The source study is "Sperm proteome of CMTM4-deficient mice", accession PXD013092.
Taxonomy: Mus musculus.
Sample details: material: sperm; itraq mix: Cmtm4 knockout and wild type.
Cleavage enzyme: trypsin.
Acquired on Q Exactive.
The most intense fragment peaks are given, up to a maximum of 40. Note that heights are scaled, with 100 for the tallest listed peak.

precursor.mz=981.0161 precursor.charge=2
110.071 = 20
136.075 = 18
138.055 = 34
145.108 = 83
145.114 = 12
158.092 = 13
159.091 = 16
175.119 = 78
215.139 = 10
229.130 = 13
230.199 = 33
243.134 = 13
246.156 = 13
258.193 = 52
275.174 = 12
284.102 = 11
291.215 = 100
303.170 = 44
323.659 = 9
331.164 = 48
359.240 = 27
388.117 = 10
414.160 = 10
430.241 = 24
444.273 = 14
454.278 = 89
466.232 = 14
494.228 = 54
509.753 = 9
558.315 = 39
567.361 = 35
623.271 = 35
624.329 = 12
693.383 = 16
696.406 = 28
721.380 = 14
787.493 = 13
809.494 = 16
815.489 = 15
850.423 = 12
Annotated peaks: 291.215 y1 +K(+144.10) | 454.278 y2 +Y | 567.361 y3 +L | 696.406 y4 +E | 809.494 y5 +L | 258.193 b1 +(+144.10)-I | 444.273 b2 +W | 558.315 b3 +N | 721.380 b4 +Y | 850.423 b5 +E | 230.199 a1 | 693.383 a4 | 215.139 internal TL | 243.134 internal LE | 136.075 Y immonium | 159.091 W immonium | 145.108 tag ion
Best hit: (+144.10)-IWNYESNTLELYK(+144.10)
Confidence: firm, 99%
Not ruled out: n/a
Chemical formula: C86[13C]6H137N19[15N]2O26
Calculated mass: 1960.0186 Da
Error: -0.5 ppm
Share of listed intensity explained: 53%
Backbone bonds with an ion: 10 of 12
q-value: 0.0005
Protein: Cilia- and flagella-associated protein 57 (Cfap57, Q9D180)
Location: 414-426
Stretches of unproven order: S6-T8